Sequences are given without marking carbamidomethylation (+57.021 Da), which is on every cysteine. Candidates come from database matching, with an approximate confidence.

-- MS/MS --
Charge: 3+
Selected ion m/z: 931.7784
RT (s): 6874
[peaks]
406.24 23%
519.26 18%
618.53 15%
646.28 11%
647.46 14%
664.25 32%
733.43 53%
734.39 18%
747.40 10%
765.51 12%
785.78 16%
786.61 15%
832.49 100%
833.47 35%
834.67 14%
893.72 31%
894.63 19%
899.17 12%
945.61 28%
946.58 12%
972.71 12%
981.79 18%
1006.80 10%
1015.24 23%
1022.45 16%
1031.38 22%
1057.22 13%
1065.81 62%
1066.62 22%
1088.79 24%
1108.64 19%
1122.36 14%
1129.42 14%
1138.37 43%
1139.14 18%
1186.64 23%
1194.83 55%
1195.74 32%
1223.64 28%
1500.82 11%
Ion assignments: y3 +MQK at 406.24, y4 +L at 519.26, y5 +V at 618.53, y6 +D at 733.43, y7 +V at 832.49, y8 +I at 945.61, y9 +Y at 1108.64, y10 +D at 1223.64, y12 +NY at 1500.82, y15++ +SQA at 893.72, y17++ +QN at 1015.24, y18++ +T at 1065.81, y19++ +L at 1122.36, b5 at 664.25, b6 +T at 765.51, b11++ at 647.46, b16++ at 981.79, b17++ +V at 1031.38, b18++ +D at 1088.79, b19++ +V at 1138.37, b20++ +L at 1194.83, b5-H2O at 646.28, b6-H2O at 747.40, b16-H2O++ at 972.71, b17-H2O++ or b17-NH3++ at 1022.45, y6 M+1 at 734.39, y7 M+1 at 833.47, y8 M+1 at 946.58
First choice: WSNYLTQNSQANYDYIVDVLMQK
Certainty: confident
Calculated mass: 2792.3116 Da | Error: +0.6 ppm | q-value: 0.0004 | Precursor neutral mass: 2792.313 Da | Residues the ladder does not order: W1-Y4, Q7-N8, S9-A11, N12-Y13, M21-K23

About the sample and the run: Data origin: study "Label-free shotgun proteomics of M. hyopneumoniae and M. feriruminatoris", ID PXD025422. The study covers Mesomycoplasma hyopneumoniae 232 and Mycoplasma feriruminatoris. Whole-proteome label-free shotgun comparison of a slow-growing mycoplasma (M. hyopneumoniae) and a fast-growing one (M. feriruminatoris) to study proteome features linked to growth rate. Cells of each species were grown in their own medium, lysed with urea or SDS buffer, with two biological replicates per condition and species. Sample conditions: strain: 232; material: cells; medium: Hayflick medium without glucose with 0.5% sodium pyruvate; time: 48 h growth. Proteolytic enzyme: trypsin. Instrument: LTQ Orbitrap Velos, CID. Fragment m/z values are accurate only to about 0.5.